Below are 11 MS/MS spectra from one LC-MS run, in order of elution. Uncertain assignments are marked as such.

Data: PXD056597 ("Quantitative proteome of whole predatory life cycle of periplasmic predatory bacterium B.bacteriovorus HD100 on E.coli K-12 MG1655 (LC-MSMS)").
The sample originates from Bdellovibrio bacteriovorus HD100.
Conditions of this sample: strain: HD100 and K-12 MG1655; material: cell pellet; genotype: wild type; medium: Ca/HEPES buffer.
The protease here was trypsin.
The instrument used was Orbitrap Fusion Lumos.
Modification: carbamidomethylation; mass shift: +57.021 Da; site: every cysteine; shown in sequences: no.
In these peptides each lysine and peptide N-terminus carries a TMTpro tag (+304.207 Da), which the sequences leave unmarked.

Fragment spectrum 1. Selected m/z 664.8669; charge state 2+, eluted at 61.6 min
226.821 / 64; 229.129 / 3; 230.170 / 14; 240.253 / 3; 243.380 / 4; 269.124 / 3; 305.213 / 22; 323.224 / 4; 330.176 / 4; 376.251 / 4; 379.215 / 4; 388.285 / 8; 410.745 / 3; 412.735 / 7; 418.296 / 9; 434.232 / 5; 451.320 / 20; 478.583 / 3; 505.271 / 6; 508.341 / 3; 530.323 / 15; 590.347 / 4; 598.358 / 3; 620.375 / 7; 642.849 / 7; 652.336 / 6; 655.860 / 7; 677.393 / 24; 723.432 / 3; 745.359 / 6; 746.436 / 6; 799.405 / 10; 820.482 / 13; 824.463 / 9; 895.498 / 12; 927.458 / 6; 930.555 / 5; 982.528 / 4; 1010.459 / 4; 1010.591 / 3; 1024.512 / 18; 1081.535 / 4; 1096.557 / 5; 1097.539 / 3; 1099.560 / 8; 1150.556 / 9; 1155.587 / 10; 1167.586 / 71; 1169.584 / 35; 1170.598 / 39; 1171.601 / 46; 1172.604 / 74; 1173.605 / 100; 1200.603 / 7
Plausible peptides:
  PQFFASTAR (0.90)
Formula: C55[13C]7H94N14[15N]2O16
Precursor error: -1.3 ppm
Backbone bonds with an ion: 6 of 8
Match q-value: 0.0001
Precursor neutral mass: 1327.719 Da
Labelled peaks: {"229.13": "y2-NH3", "305.21": "tag ion", "330.18": "y3-NH3", "434.23": "y4", "505.27": "y5", "530.32": "b2", "652.34": "y6", "655.86": "p-H2O++", "677.39": "b3", "799.41": "y7", "824.46": "b4", "895.50": "b5", "927.46": "y8", "982.53": "b6"}

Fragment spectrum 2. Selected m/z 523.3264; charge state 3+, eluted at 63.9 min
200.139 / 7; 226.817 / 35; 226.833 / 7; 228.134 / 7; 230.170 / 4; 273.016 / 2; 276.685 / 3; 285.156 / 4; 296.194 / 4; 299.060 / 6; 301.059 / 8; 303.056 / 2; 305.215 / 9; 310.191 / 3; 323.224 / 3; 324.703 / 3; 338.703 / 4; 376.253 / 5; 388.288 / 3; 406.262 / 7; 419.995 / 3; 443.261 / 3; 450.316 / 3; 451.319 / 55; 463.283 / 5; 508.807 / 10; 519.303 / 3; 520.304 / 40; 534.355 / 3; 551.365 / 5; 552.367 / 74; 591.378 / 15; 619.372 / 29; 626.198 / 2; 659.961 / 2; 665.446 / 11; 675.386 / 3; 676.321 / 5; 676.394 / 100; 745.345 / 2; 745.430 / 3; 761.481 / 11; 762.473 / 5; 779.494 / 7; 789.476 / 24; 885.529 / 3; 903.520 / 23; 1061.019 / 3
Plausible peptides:
  TGGVGLNLTK (0.99)
Formula: C57[13C]14H124N14[15N]4O20
Precursor error: -1.1 ppm
Backbone bonds with an ion: 9 of 9
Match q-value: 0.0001
Precursor neutral mass: 1566.957 Da
Labelled peaks: {"200.14": "LN-CO internal", "228.13": "LN internal", "276.69": "y2++", "285.16": "GLN internal", "305.22": "tag ion", "406.26": "b1", "451.32": "y1", "463.28": "b2", "520.30": "b3", "534.36": "y2-H2O", "552.37": "y2", "591.38": "a4", "619.37": "b4", "665.45": "y3", "676.39": "b5", "761.48": "y4-H2O", "762.47": "y4-NH3", "779.49": "y4", "789.48": "b6", "903.52": "b7"}

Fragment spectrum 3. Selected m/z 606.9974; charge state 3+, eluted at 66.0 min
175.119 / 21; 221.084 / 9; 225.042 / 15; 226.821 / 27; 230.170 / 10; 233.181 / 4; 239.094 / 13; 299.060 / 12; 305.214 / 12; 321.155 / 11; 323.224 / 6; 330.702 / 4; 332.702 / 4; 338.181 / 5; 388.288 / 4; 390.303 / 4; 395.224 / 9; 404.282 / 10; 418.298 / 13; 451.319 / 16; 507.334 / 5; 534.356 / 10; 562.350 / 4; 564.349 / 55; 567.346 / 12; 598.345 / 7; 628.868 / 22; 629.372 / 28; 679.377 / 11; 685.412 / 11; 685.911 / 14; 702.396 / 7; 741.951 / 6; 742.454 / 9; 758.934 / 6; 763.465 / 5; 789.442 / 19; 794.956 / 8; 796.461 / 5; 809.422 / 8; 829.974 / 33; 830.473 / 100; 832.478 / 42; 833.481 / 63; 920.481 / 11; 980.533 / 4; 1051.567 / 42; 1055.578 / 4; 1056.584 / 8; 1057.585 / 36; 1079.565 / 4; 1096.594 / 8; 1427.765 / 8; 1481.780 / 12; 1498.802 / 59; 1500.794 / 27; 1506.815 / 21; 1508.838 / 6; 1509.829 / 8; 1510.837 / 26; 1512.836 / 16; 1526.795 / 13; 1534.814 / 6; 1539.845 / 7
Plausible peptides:
  LNQEMMAVM[Oxidation]K (0.55)
  LNQEMM[Oxidation]AVMK (0.35)
The fragments leave the site open.
Precursor neutral mass: 1817.970 Da
Labelled peaks under the best match: {"305.21": "tag ion", "390.30": "a1", "418.30": "b1", "451.32": "y1", "534.36": "y2-CH4SO", "789.44": "b4", "920.48": "b5"}

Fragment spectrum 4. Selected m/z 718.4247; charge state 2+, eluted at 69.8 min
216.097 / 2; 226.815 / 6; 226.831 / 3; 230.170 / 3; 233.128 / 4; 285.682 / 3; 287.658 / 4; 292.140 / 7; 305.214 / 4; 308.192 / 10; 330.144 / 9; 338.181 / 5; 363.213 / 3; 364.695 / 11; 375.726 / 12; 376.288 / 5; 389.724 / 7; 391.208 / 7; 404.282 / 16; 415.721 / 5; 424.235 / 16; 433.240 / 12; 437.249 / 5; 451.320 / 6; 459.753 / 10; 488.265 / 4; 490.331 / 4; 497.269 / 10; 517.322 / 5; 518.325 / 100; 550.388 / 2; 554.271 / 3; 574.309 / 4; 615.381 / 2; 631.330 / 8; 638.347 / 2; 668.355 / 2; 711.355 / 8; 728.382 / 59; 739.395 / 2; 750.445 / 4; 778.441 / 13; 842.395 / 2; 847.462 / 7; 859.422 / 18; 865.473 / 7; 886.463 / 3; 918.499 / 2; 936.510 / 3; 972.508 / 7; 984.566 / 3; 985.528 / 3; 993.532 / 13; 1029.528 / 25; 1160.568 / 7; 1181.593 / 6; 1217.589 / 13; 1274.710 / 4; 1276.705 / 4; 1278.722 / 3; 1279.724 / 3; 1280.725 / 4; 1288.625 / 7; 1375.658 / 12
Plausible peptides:
  FGETFVK (0.90)
Formula: C56[13C]14H108N10[15N]4O17
Precursor error: -1.4 ppm
Backbone bonds with an ion: 5 of 6
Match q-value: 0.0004
Precursor neutral mass: 1434.835 Da
Labelled peaks: {"305.21": "tag ion", "451.32": "y1", "550.39": "y2", "638.35": "b3", "739.40": "b4", "886.46": "b5", "984.57": "y6", "985.53": "b6"}
Looks chimeric with: VNPYSAGMGLMPGHVYR, 3+, precursor 718.37. Ions: y2 338.18, y3 437.25, b2 518.33, y4 574.31, b3 615.38, y5 631.33, y6 728.38, b4 778.44, y7 859.42, b5 865.47, b6 936.51, y8 972.51, b7 993.53, y9 1029.53, y10 1160.57, b9 1181.59, y11 1217.59, y12 1288.63, y13 1375.66

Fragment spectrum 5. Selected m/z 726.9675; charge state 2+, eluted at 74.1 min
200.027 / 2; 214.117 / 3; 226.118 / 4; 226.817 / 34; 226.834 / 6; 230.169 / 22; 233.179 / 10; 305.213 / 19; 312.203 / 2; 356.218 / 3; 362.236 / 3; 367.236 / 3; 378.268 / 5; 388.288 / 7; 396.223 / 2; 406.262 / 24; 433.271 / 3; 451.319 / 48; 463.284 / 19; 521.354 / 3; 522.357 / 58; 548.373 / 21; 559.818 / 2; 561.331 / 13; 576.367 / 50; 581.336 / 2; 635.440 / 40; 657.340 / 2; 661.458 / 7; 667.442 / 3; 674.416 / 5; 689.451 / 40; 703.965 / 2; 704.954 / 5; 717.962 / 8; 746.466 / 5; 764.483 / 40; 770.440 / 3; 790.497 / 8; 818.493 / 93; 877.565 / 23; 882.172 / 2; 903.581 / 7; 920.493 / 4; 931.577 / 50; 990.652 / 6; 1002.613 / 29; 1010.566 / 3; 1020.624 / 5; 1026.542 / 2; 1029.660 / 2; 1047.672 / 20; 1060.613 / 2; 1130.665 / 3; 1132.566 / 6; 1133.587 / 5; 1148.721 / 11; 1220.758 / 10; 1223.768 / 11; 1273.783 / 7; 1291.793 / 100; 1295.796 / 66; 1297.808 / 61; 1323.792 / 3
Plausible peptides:
  TGLLEIAK (0.75)
  TGLLELAK (0.20)
The sequence fits with Ile and with Leu.
Precursor neutral mass: 1451.920 Da
Labelled peaks under the best match: {"305.21": "tag ion", "356.22": "LLE internal", "378.27": "a1", "406.26": "b1", "451.32": "y1", "463.28": "b2", "522.36": "y2", "548.37": "a3", "576.37": "b3", "635.44": "y3", "661.46": "a4", "689.45": "b4", "717.96": "p-H2O++", "746.47": "y4-H2O", "764.48": "y4", "790.50": "a5", "818.49": "b5", "877.57": "y5", "903.58": "a6", "931.58": "b6", "990.65": "y6", "1002.61": "b7", "1029.66": "y7-H2O", "1047.67": "y7"}

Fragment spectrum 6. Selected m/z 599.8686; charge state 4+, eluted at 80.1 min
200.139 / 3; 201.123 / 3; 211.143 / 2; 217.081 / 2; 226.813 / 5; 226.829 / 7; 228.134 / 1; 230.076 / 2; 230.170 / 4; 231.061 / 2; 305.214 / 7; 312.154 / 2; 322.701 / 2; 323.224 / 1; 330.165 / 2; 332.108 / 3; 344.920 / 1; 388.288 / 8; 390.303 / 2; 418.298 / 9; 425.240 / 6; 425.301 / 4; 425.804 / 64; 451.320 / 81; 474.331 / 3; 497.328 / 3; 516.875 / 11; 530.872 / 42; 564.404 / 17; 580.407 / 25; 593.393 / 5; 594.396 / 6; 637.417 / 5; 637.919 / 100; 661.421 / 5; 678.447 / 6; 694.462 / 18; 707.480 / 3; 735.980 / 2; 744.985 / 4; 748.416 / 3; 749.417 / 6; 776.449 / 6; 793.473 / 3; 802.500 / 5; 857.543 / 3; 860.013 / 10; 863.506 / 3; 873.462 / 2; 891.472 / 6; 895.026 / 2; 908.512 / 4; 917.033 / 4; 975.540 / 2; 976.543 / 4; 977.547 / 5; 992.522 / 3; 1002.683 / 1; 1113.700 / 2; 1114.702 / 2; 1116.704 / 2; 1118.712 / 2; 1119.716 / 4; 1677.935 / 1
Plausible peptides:
  IKPIVDLTDDNLK (0.90)
  IKPLVDLTDDNLK (0.10)
The sequence fits with Ile and with Leu.
Formula: C90[13C]21H189N19[15N]6O31
Precursor error: -2.3 ppm
Backbone bonds with an ion: 12 of 12
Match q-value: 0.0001
Precursor neutral mass: 2395.445 Da
Labelled peaks under the best match: {"200.14": "NL-CO internal", "211.14": "PI internal", "217.08": "TD internal", "228.13": "NL internal", "230.08": "DN internal", "231.06": "DD internal", "305.21": "tag ion", "312.15": "DLT-H2O internal", "330.17": "DLT internal", "332.11": "TDD internal", "390.30": "a1", "418.30": "b1", "425.24": "PIVD internal", "425.80": "b2++", "451.32": "y1", "474.33": "b3++", "530.87": "b4++", "564.40": "y2", "580.41": "b5++", "637.92": "b6++", "661.42": "y3-NH3", "678.45": "y3", "694.46": "b7++", "735.98": "b8-H2O++", "744.99": "b8++", "776.45": "y4-NH3", "793.47": "y4", "802.50": "b9++", "860.01": "b10++", "891.47": "y5-NH3", "917.03": "b11++", "992.52": "y6-NH3"}

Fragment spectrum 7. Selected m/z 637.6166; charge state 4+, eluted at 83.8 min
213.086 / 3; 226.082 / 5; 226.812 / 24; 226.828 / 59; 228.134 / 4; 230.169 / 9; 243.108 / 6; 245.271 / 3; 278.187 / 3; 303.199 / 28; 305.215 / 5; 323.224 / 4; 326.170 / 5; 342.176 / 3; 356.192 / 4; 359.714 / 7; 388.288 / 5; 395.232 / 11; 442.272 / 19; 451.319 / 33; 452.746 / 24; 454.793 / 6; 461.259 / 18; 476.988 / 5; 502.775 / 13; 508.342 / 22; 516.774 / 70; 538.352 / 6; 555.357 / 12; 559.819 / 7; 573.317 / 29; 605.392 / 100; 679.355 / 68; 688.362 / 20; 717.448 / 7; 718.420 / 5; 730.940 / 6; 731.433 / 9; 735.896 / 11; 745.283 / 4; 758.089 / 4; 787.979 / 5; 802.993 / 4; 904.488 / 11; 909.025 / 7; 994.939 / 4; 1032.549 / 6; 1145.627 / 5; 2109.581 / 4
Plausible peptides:
  HIYADQIETLLNQVPGK (0.99)
Formula: C103[13C]14H189N25[15N]4O33
Precursor error: +0.8 ppm
Backbone bonds with an ion: 11 of 16
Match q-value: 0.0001
Precursor neutral mass: 2546.437 Da
Labelled peaks: {"228.13": "LN internal", "243.11": "NQ internal", "303.20": "y3++", "305.22": "tag ion", "342.18": "NQV internal", "356.19": "LNQ internal", "359.71": "b3++", "395.23": "b4++", "442.27": "b1", "451.32": "y1", "452.75": "b5++", "508.34": "y2", "516.77": "b6++", "555.36": "b2", "573.32": "b7++", "605.39": "y3", "679.36": "b9-H2O++", "688.36": "b9++", "718.42": "b3", "735.90": "b10-H2O++", "904.49": "b5", "1032.55": "b6", "1145.63": "b7"}

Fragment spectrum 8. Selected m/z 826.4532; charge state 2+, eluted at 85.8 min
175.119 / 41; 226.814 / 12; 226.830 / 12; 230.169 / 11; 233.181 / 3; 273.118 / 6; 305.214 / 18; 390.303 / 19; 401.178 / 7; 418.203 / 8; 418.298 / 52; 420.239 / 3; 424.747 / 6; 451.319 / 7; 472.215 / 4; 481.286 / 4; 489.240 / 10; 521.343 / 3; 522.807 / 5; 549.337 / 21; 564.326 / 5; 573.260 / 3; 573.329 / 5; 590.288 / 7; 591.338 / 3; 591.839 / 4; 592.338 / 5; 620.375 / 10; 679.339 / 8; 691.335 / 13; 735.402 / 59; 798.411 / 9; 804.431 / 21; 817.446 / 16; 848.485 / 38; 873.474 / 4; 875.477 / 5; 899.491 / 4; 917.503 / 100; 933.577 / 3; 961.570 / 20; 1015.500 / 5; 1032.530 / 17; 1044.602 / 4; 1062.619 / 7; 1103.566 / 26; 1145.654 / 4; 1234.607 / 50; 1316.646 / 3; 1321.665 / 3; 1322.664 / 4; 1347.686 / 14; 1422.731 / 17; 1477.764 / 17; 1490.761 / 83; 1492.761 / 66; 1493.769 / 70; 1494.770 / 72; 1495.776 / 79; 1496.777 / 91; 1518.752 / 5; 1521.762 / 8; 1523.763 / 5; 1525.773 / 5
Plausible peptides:
  LMADLLTTAGADR (0.50)
  LMADLITTAGADR (0.50)
The sequence fits with Ile and with Leu.
Precursor neutral mass: 1650.892 Da
Labelled peaks under the best match: {"175.12": "y1", "273.12": "y2-NH3", "305.21": "tag ion", "390.30": "a1", "401.18": "y4-NH3", "418.20": "y4", "418.30": "b1", "472.22": "y5-NH3", "489.24": "y5", "521.34": "a2", "549.34": "b2", "573.26": "y6-NH3", "590.29": "y6", "620.38": "b3", "691.34": "y7", "735.40": "b4", "817.45": "p-H2O++", "848.49": "b5", "899.49": "y9-H2O", "917.50": "y9", "933.58": "a6", "961.57": "b6", "1015.50": "y10-NH3", "1032.53": "y10", "1044.60": "b7-H2O", "1062.62": "b7", "1103.57": "y11", "1145.65": "b8-H2O", "1234.61": "y12"}

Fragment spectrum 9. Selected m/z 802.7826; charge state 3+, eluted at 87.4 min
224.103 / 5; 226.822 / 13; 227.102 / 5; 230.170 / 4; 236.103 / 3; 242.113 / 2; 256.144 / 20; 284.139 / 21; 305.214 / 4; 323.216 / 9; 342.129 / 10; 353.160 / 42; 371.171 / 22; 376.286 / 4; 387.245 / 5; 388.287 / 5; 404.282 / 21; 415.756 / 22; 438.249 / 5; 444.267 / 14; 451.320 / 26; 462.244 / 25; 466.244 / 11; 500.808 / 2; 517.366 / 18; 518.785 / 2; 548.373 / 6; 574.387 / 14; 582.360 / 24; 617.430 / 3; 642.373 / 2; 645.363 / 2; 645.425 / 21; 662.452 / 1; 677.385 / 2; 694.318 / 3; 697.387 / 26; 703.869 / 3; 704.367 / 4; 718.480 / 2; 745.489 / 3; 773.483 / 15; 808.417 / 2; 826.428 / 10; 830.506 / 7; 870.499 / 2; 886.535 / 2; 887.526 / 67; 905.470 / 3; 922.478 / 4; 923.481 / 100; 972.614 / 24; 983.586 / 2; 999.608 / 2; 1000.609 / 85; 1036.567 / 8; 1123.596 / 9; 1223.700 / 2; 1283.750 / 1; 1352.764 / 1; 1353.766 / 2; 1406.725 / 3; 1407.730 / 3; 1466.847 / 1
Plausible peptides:
  VIGAQGGLPWSLPEDMK (0.99)
Formula: C97[13C]14H178N22[15N]4O30S
Precursor error: -0.6 ppm
Backbone bonds with an ion: 15 of 16
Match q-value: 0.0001
Precursor neutral mass: 2405.326 Da
Labelled peaks: {"227.10": "PE internal", "256.14": "PW-CO internal", "284.14": "PW internal", "305.21": "tag ion", "342.13": "PED internal", "353.16": "PWS-H2O internal", "371.17": "PWS internal", "376.29": "a1", "404.28": "b1", "451.32": "y1", "462.24": "y5++", "517.37": "b2", "518.79": "y6++", "574.39": "b3", "582.36": "y2", "617.43": "a4", "645.43": "b4", "697.39": "y3", "703.87": "y9++", "704.37": "y9++ isotope", "745.49": "a5", "773.48": "b5", "808.42": "y4-H2O", "826.43": "y4", "830.51": "b6", "870.50": "b7-NH3", "887.53": "b7", "905.47": "y5-H2O", "923.48": "y5", "972.61": "a8", "983.59": "b8-NH3", "1000.61": "b8", "1036.57": "y6", "1123.60": "y7", "1283.75": "b10", "1352.76": "b11-H2O", "1353.77": "b11-H2O isotope", "1406.73": "y9", "1407.73": "y9 isotope"}

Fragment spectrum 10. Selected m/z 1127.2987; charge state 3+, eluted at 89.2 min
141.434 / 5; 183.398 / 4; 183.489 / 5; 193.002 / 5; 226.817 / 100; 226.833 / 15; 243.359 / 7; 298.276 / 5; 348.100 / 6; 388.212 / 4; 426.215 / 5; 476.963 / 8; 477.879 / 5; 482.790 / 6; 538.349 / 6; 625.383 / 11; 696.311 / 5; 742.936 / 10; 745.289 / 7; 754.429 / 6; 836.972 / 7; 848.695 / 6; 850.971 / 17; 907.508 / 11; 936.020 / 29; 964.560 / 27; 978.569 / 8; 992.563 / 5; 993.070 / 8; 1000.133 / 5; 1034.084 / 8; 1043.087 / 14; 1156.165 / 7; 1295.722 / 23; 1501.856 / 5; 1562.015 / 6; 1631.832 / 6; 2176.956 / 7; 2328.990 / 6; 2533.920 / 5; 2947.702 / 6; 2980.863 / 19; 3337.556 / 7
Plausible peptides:
  TEKAEGLFSELGLTPSFPLESSK (0.90)
Formula: C135[13C]21H250N28[15N]6O47
Precursor error: -0.0 ppm
Backbone bonds with an ion: 10 of 22
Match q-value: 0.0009
Precursor neutral mass: 3378.874 Da
Labelled peaks: {"482.79": "y6++", "538.35": "y2", "625.38": "y3", "742.94": "b8++", "754.43": "y4", "850.97": "b10++", "907.51": "b11++", "936.02": "b12++", "964.56": "y6", "992.56": "b13++", "993.07": "b13++ isotope", "1034.08": "b14-H2O++", "1043.09": "b14++", "1295.72": "y9"}

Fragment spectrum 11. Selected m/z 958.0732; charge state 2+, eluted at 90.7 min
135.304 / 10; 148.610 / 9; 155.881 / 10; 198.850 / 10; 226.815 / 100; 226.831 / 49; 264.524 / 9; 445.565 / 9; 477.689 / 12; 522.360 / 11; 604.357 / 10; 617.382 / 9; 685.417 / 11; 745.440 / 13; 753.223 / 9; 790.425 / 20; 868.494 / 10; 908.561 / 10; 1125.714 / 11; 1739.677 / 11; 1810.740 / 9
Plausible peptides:
  DIAADLLTLYAK (0.90)
Formula: C76[13C]14H149N15[15N]4O25
Precursor error: -0.2 ppm
Backbone bonds with an ion: 4 of 11
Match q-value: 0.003
Precursor neutral mass: 1914.132 Da
Labelled peaks: {"522.36": "y2", "604.36": "b3", "685.42": "y3", "790.43": "b5", "1125.71": "y7"}